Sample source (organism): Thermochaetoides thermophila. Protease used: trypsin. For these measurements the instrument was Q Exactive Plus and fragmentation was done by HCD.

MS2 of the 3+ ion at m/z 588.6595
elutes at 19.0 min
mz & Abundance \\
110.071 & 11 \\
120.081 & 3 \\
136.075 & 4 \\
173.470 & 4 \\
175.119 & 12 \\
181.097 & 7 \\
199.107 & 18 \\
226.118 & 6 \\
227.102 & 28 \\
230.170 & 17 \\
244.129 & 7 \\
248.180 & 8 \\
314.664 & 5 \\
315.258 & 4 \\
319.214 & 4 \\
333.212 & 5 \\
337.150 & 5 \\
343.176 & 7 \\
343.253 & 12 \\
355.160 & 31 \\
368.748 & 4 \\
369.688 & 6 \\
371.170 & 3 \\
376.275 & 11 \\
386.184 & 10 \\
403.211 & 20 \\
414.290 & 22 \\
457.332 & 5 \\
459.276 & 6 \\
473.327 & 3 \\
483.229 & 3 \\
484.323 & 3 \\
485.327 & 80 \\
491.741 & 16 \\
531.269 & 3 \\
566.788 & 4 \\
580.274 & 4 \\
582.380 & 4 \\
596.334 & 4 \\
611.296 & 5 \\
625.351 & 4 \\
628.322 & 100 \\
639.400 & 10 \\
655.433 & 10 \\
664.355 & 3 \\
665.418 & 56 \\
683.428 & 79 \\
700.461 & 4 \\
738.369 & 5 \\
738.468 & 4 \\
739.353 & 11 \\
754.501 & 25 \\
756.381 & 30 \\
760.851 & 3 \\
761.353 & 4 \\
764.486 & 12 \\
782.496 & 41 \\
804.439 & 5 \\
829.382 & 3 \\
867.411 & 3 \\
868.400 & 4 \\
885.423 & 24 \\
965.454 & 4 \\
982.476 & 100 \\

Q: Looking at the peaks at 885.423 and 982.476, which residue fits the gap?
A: The two peaks differ by 97.053; this matches proline (P), residue mass 97.053.

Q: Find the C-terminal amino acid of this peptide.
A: Arginine (R).

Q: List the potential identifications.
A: [TMT6plex]-LAAPTVPEQPQPMR, very strong

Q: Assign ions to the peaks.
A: y1 175.119 | internal PT-18 181.097 | internal PT 199.107 | internal QP 226.118 | internal PE 227.102 | whole tag 230.170 | y5^2 314.664 | a1 315.258 | internal PEQ-18 337.150 | b1 343.253 | internal PEQ 355.160 | y3-17 386.184 | y3 403.211 | b2 414.290 | a3 457.332 | y8-17^2 483.229 | b3 485.327 | y8^2 491.741 | y4 531.269 | internal PEQPQ 580.274 | b4 582.380 | y5-17 611.296 | y5 628.322 | a5 655.433 | b5-18 665.418 | b5 683.428 | y6-17 739.353 | a6 754.501 | y6 756.381 | b6-18 764.486 | b6 782.496 | y7-18 867.411 | y7-17 868.400 | y7 885.423 | y8-17 965.454 | y8 982.476

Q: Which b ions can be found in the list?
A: b1, b2, b3, b4, b5 and b6.